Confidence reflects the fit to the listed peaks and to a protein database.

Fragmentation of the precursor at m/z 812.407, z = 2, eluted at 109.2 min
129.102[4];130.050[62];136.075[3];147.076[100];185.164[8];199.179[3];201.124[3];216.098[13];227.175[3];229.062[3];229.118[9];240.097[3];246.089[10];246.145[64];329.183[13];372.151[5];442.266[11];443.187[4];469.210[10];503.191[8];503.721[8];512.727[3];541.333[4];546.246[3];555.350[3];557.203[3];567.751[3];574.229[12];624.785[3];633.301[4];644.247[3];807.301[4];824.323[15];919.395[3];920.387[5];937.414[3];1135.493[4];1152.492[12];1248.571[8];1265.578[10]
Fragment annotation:
y1-NH3	130.050
Y immonium	136.075
y1	147.076
int LL-CO	199.179
int LS	201.124
int SQ	216.098
int LL	227.175
b2-NH3	229.062
y2-NH3	229.118
b2	246.089
y2	246.145
int LSQ	329.183
int NEQ	372.151
int LSQL	442.266
int NEQA	443.187
b4	503.191
b5-NH3	557.203
b5	574.229
b7-NH3	807.301
b7	824.323
b8-H2O	919.395
b8-NH3	920.387
b8	937.414
b10	1152.492
b11-NH3	1248.571
b11	1265.578
Suggested sequence: MNEQASYLSQLLVQ (prob. 99%)
Modified residues: none | Chemical formula: C70H114N18O24S | Explained intensity: 86% | Bond coverage: 9 of 13 | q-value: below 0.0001 | Protein: Flagellar hook-associated protein 2 (fliD, P39738) | Position in protein: 485-498 | Taxon: Bacillus subtilis | Precursor neutral mass: 1622.799 Da | Order taken from the database: M1-N2, E3-Q4, S6-Y7, S9-Q10

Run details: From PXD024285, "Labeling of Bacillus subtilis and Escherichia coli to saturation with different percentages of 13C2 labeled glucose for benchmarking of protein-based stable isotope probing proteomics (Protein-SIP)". The study's record names Escherichia coli and Bacillus subtilis subsp. subtilis 6051-HGW. Experimental condition: strain: ATCC 6051; material: cells; medium: Bacillus minimal medium with glucose; treatment: glucose-2-13C labeling; dose: 0% 13C2 glucose (natural abundance). The proteins had been digested by trypsin. Instrument and fragmentation method: Q Exactive Plus, HCD.